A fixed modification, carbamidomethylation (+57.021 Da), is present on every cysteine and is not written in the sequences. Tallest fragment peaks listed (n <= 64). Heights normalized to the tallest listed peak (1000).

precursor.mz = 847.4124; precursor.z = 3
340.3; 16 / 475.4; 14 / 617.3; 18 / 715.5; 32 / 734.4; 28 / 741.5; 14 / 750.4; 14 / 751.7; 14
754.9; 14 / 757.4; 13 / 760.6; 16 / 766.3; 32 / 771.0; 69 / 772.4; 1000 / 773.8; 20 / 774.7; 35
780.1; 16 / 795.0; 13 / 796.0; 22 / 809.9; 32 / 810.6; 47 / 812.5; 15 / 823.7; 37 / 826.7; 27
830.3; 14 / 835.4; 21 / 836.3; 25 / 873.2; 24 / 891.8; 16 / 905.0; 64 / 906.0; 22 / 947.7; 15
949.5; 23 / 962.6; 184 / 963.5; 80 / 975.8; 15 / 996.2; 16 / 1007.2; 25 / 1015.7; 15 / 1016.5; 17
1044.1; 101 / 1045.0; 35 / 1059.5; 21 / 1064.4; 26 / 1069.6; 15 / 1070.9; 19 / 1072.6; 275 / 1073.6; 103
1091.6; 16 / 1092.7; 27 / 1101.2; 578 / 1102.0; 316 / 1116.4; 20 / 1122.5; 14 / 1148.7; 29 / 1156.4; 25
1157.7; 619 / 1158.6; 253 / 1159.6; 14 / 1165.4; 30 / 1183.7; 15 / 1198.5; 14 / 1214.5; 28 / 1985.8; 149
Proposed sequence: LLLGGYDDFNCNVWDVLKQDR - 99%
Molecular formula: C113H170N30O35S; Monoisotopic mass: 2539.2166 Da; Matched intensity: 61%; Bonds covered: 9 of 20; Residues whose order the peaks leave open: D8-F9, N10-V13, W14-R21
Annotated peaks: 734.4 = y18+++ | 772.4 = y19+++ | 773.8 = y12++ | 809.9 = y20+++ | 905.0 = y14++ | 962.6 = y15++ | 1044.1 = y16++ | 1059.5 = y8+ | 1072.6 = y17++ | 1101.2 = y18++ | 1148.7 = y19-H2O++ | 1157.7 = y19++ | 1214.5 = y20++

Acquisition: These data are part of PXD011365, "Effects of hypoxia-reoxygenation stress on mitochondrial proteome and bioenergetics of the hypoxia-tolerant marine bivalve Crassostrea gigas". The sample derives from Magallana gigas. The sample: material: gill mitochondria; extract: phosphoprotein-enriched mitochondrial proteins. The proteins had been digested by trypsin. The fragment scans are low resolution (about ±0.5 m/z).